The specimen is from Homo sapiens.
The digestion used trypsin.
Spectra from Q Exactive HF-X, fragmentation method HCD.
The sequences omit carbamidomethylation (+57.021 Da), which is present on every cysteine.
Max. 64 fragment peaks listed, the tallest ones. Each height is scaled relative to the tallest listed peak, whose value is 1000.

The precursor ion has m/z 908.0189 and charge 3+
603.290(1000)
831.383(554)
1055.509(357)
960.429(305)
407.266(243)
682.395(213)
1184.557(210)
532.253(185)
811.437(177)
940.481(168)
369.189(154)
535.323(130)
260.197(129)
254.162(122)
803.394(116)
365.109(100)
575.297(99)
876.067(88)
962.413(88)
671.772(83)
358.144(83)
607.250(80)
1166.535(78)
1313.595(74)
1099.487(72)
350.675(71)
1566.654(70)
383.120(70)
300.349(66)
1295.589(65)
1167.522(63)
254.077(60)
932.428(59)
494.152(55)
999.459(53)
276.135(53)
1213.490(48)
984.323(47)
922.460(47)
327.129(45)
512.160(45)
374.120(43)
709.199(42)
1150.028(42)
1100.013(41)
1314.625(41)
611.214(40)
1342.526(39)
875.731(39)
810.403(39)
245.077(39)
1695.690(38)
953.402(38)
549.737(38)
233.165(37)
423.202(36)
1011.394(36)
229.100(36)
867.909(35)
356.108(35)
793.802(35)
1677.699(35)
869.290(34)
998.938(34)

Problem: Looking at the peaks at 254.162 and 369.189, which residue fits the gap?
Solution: A residue mass of 115.027, that of aspartate (D), matches the observed gap of 115.027.

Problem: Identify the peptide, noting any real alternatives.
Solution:
1. RPDYAPMES(ph)S(ph)DEEDEEFQFIK (99%)

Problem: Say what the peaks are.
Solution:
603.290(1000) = b5
831.383(554) = b7
1055.509(357) = y8
960.429(305) = b8
407.266(243) = y3
682.395(213) = y5
1184.557(210) = y9
532.253(185) = b4
811.437(177) = y6
940.481(168) = y7
369.189(154) = b3
535.323(130) = y4
260.197(129) = y2
254.162(122) = b2
803.394(116) = a7
365.109(100) = ?
575.297(99) = a5
876.067(88) = ?
962.413(88) = ?
671.772(83) = ?
358.144(83) = internal PME
607.250(80) = ?
1166.535(78) = y9-H2O
1313.595(74) = y10
1099.487(72) = ?
350.675(71) = b6 2+
1566.654(70) = ?
383.120(70) = ?
300.349(66) = ?
1295.589(65) = y10-H2O
1167.522(63) = y9-NH3
254.077(60) = ?
932.428(59) = a8
494.152(55) = ?
999.459(53) = ?
276.135(53) = internal FQ
1213.490(48) = ?
984.323(47) = ?
922.460(47) = ?
327.129(45) = ?
512.160(45) = ?
374.120(43) = internal DEE
709.199(42) = ?
1150.028(42) = ?
1100.013(41) = ?
1314.625(41) = ?
611.214(40) = ?
1342.526(39) = ?
875.731(39) = ?
810.403(39) = ?
245.077(39) = internal DE
1695.690(38) = ?
953.402(38) = ?
549.737(38) = ?
233.165(37) = ?
423.202(36) = internal FQF
1011.394(36) = y16-H3PO4 2+
229.100(36) = internal PM
867.909(35) = ?
356.108(35) = internal DEE-H2O
793.802(35) = ?
1677.699(35) = ?
869.290(34) = ?
998.938(34) = ?

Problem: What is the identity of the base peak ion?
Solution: m/z 603.290 is identified as b5, representing the first 5 residues (RPDYA), charge 1+.